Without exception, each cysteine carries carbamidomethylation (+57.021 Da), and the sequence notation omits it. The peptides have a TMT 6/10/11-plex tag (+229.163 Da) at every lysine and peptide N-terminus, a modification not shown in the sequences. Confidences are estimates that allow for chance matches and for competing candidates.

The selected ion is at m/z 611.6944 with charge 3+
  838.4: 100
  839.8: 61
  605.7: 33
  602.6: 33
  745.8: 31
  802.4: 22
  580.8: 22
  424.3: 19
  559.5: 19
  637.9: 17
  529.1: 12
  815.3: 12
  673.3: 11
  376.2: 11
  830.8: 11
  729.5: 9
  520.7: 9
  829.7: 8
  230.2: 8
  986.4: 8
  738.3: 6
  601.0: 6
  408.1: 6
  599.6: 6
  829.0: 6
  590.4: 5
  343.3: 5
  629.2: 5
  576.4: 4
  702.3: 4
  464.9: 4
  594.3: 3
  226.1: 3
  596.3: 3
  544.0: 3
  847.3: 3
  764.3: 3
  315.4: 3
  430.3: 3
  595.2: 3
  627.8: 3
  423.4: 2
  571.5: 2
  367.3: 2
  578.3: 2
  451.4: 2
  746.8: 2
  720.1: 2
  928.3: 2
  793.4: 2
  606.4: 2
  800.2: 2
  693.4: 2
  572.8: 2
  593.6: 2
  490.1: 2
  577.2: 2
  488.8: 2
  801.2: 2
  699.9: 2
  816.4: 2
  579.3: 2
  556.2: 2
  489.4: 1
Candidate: LSENPSENKK
Match probability: 0.99
Mods: only the fixed ones
Molecular formula: C71[13C]12H140N17[15N]3O25
Mass error: +0.1 ppm
Matched intensity: 33%
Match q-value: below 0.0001
Protein match: Vacuolar protein sorting-associated protein 8 homolog (Vps8, Q0P5W1)
Protein positions: 1317-1326
Protein's organism: Mus musculus
Measured neutral mass: 1832.061 Da
Explained peaks: 343.3 [b1], 376.2 [y1], 424.3 [y3^2], 430.3 [b2], 559.5 [b3], 580.8 [y6^2], 605.7 [p-18^3], 637.9 [y7^2], 673.3 [b4], 702.3 [y8^2], 729.5 [b9^2], 745.8 [y9^2], 986.4 [b7]

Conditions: The sample was prepared from Mus musculus. Peptides were generated by digestion with trypsin. Spectra were acquired by CID fragmentation. Fragments were measured at unit resolution, so match them within 0.5 m/z.